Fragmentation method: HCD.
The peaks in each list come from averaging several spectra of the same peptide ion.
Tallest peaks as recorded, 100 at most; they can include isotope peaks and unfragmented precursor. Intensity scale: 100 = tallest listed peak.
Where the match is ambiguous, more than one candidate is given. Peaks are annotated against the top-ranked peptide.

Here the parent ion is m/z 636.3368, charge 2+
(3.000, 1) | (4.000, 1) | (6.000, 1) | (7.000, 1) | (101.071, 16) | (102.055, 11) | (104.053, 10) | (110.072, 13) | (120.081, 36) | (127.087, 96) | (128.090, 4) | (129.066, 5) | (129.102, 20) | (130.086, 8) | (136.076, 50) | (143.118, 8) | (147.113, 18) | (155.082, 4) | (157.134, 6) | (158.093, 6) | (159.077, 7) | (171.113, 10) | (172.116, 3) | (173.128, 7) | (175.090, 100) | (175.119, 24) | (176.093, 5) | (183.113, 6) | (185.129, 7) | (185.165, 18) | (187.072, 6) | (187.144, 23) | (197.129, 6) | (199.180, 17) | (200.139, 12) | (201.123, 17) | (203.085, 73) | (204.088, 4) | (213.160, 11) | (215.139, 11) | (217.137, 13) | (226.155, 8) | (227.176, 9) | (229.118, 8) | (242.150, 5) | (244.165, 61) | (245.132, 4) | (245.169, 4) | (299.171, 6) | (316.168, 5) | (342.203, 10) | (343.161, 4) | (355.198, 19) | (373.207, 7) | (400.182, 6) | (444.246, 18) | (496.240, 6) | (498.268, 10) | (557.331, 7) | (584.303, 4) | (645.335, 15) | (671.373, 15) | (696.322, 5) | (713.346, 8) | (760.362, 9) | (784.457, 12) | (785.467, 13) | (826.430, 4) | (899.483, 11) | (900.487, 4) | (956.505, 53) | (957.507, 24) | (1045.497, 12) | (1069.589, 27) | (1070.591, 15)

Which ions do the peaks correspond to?
y1 at 147.113 | y2 at 244.165 | y3 at 373.207 | y4 at 444.246 | y5 at 557.331 | y6 at 671.373 | y7 at 784.457 | y9 at 956.505 | y10 at 1069.589 | b2 at 203.085 | b3 at 316.168 | y1-H2O at 129.102 | y1-NH3 at 130.086 | y2-H2O at 226.155 | y3-H2O at 355.198 | a2 at 175.090 | LG-CO internal at 143.118 | IA-CO internal at 157.134 | LG internal at 171.113 | IA internal at 185.129 | DL-CO internal at 201.123 | ML-CO internal at 217.137 | DL internal at 229.118 | ML internal at 245.132 | NIA internal at 299.171 | DLN internal at 343.161 | GDLN internal at 400.182 | immonium E at 102.055 | immonium M at 104.053 | a2 iso1 at 176.093 | b2 iso1 at 204.088 | y2 iso1 at 245.169 | y7 iso1 at 785.467 | y9 iso1 at 957.507 | y10 iso1 at 1070.591

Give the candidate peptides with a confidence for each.
AMLGDLNIAEPK
Assignment confidence: almost certain, 99%

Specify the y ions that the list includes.
y1, y2, y3, y4, y5, y6, y7, y9 and y10.

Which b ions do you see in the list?
b2 and b3.